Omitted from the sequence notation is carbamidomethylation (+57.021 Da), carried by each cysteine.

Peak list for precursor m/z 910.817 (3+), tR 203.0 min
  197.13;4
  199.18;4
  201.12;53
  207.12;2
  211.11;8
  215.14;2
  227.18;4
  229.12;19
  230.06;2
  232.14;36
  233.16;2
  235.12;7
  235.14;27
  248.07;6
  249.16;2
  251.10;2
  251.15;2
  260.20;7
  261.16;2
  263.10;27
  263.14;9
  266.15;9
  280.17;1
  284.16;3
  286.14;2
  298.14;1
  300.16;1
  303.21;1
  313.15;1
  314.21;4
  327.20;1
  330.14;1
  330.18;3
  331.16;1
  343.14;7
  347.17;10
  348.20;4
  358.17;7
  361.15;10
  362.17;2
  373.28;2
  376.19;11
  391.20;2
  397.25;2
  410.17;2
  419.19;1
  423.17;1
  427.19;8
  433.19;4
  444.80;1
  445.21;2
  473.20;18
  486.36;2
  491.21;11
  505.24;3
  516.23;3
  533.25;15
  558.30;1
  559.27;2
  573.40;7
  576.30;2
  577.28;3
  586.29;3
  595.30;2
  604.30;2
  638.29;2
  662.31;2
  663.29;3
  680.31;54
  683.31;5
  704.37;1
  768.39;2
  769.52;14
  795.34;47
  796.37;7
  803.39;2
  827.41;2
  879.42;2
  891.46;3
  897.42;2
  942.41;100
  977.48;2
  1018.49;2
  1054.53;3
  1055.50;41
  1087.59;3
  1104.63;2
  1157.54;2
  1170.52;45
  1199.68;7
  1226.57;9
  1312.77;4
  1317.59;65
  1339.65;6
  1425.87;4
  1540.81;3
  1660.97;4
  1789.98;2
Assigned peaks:
mz,ion
260.20,y2 +LK
373.28,y3 +L
486.36,y4 +L
573.40,y5 +S
769.52,y7 +PV
1199.68,y11
1312.77,y12 +L
1425.87,y13 +L
263.14,b2 +YV
423.17,b3 +C
235.14,a2
Interpretation: YVCSLLGDYPHLLLDSDPVSLLLK (probable)
Modified residues: only the fixed ones | Molecular formula: C126H200N28O37S | Intensity explained: 10% | Measured neutral mass: 2729.429 Da | Stretches of unproven order: Y1-V2, S4-H11, L14-D17, P18-V19, L23-K24

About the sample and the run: The sample derives from Schistosoma mansoni. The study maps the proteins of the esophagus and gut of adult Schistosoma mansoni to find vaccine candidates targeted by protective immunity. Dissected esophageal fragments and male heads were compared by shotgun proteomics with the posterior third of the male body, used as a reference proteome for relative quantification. Conditions of this sample: material: male head; time: adult, 45 days after mouse infection; sex: male. Proteolysis: trypsin.